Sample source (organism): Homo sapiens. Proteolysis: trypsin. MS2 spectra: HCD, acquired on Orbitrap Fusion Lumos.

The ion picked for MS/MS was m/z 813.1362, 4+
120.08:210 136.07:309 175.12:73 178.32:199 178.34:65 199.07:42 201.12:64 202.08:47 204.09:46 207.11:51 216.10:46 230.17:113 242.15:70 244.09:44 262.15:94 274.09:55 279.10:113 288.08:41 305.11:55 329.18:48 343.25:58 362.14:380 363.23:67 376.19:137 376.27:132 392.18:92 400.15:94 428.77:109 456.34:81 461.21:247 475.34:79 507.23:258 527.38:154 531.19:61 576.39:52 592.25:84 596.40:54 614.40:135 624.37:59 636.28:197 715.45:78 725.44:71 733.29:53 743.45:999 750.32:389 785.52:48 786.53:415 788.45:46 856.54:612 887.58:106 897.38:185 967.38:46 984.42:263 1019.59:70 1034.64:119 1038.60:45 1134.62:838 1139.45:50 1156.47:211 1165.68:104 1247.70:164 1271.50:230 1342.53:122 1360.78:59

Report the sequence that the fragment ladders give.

Precursor neutral mass is 3248.516 Da (m/z 813.1362, charge state 4+).

y series, C-terminal residue first, counted from water plus a proton (19.018):
y1 175.12: +156.10 = R
y2 262.15: +87.03 = S
y3 376.19: +114.04 = N
y4 507.23: +131.04 = M
y5 636.28: +129.05 = E
y6 750.32: +114.04 = N
y7 897.38: +147.06 = F
y8 984.42: +87.04 = S
y10 1156.47: +172.05 = a gap that may be D + G (this step gives no order)
y11 1271.50: +115.03 = D
y12 1342.53: +71.03 = A
Gap between the last y ion and the whole peptide (MH+): 1906.99 = residues not identified by this step

In the b series, reading runs from the N-terminus and begins at a proton (1.007):
b1 343.25: +342.24 = L/I with the terminal +229.16
b2 456.34: +113.09 = L/I
b3 527.38: +71.04 = A
b4 614.40: +87.02 = S
b5 743.45: +129.05 = E
b6 856.54: +113.09 = L/I
b7 1019.59: +163.05 = Y
b8 1134.62: +115.03 = D
b9 1247.70: +113.08 = L/I
b10 1360.78: +113.08 = L/I

Given the precursor mass, the b ion at 1360.78 and the y ion at 1342.53 break bonds that are 547.22 apart: residues not identified by this step

These singly charged ions give only part of the sequence: (+229.16)-LLASELYDLL[gap 547.22]AD[gap 172.05]SFNEMNSR. Mass does not tell L from I, so L stands for either.

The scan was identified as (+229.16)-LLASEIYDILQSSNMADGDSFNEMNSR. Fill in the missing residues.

547.22 Da is QSSNM, whose residues add up to 547.206.
172.05 Da is GD, whose residues add up to 172.048.
Its calculated mass is 3248.517 Da, and the precursor gives 3248.516.

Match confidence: firm, 99%
Labelled peaks: 120.08 [imm F]; 136.07 [imm Y]; 175.12 [y1]; 202.08 [internal SN]; 216.10 [internal QS]; 230.17 [intact tag]; 242.15 [internal LQ]; 244.09 [internal NE]; 262.15 [y2]; 279.10 [internal YD]; 288.08 [internal DGD]; 329.18 [internal LQS]; 343.25 [b1]; 376.19 [y3]; 392.18 [internal IYD]; 456.34 [b2]; 507.23 [y4]; 527.38 [b3]; 596.40 [b4-H2O]; 614.40 [b4]; 636.28 [y5]; 715.45 [a5]; 725.44 [b5-H2O]; 733.29 [y6-NH3]; 743.45 [b5]; 750.32 [y6]; 856.54 [b6]; 897.38 [y7]; 967.38 [y8-NH3]; 984.42 [y8]; 1019.59 [b7]; 1134.62 [b8]; 1139.45 [y10-NH3]; 1156.47 [y10]; 1247.70 [b9]; 1271.50 [y11]; 1342.53 [y12]; 1360.78 [b10]